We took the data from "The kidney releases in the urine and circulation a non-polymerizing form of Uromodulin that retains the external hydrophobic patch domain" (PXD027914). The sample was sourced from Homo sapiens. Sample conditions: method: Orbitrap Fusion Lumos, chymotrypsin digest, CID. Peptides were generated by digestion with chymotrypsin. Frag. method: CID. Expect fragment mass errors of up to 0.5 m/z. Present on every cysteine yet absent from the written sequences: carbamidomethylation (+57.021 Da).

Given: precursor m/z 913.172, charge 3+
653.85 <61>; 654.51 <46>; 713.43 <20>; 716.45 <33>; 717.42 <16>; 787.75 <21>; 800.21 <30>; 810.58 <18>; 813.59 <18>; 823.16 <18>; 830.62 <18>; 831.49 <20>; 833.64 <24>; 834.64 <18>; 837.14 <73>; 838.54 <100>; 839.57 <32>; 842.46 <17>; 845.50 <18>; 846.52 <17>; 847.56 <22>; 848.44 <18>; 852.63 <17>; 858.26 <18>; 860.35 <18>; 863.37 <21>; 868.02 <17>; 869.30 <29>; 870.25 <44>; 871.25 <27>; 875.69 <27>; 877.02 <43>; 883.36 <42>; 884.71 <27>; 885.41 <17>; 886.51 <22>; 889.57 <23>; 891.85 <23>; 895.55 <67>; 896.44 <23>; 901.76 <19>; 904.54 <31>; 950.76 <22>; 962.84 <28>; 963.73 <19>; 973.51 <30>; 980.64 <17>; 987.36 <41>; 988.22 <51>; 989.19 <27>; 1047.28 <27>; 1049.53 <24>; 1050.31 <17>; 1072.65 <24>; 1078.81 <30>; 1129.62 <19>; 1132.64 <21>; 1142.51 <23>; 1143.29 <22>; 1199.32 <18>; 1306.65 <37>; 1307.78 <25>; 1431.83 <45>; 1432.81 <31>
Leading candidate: KVILGAHQEVNLEPHVQEIEVSRL
Certainty: very likely
Mods: none | Formula: C121H201N35O37 | Monoisotopic mass: 2736.4923 Da | Matched intensity: 28% | Cleavages seen: 10 of 23 | Protein: Plasminogen (PLG, P00747) | Protein positions: 634-657 | Protein's organism: Homo sapiens | Order taken from the database: K1-I3, G5-A6, H7-Q8, E9-E13, P14-H15, I19-E20, V21-L24
Annotation:
y6	716.45
y7	845.50
y8	973.51
y9	1072.65
y11	1306.65
y11^2+	653.85
y18^2+	1078.81
y20^2+	1142.51
y21^2+	1199.32
b8	847.56
b13	1431.83
b15^2+	833.64
b16^2+	883.36
b20^2+	1132.64
y6 M+1	717.42
y11 M+1	1307.78
b13 M+1	1432.81